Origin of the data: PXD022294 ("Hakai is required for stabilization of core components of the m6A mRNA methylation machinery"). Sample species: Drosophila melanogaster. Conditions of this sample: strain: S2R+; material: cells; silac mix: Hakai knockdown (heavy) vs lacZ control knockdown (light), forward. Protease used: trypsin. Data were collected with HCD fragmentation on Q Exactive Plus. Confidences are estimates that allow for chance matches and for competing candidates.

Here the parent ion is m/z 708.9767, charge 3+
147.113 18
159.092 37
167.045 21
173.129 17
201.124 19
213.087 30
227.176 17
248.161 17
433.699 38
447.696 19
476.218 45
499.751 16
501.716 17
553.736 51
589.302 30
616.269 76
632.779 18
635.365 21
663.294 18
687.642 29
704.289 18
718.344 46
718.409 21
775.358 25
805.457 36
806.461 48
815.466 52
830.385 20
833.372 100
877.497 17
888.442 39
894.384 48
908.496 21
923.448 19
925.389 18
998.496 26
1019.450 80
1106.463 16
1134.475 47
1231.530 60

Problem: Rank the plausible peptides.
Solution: M[+15.9949]KDKC[+125.0477]FPDWDEIC[+125.0477]TK
Assignment confidence: confident

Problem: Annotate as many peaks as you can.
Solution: 147.11 y1 +K | 248.16 y2 +T | 476.22 y3 +C[+125.0477] | 589.30 y4 +I | 718.34 y5 +E | 833.37 y6 +D | 1019.45 y7 +W | 1134.48 y8 +D | 1231.53 y9 +P | 616.27 y9++ | 925.39 y13++ | 894.38 b6 | 447.70 b6++ | 1106.46 b8 +PD | 553.74 b8++ | 704.29 b10++ +WD | 501.72 y7-NH3++ | 830.39 b6-CH4SO | 687.64 p-CH4SO+++ | 213.09 int(PD) | 159.09 W immonium

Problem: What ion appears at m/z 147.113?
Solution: Identity of m/z 147.113: y1 - the last residue (K), charge 1+.

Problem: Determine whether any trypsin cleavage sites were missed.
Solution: 2, after K2 and K4.

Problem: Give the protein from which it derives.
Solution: Failed axon connections (fax, Q95RI5), residues 342 to 356; it is shared, with other genes numbering 1.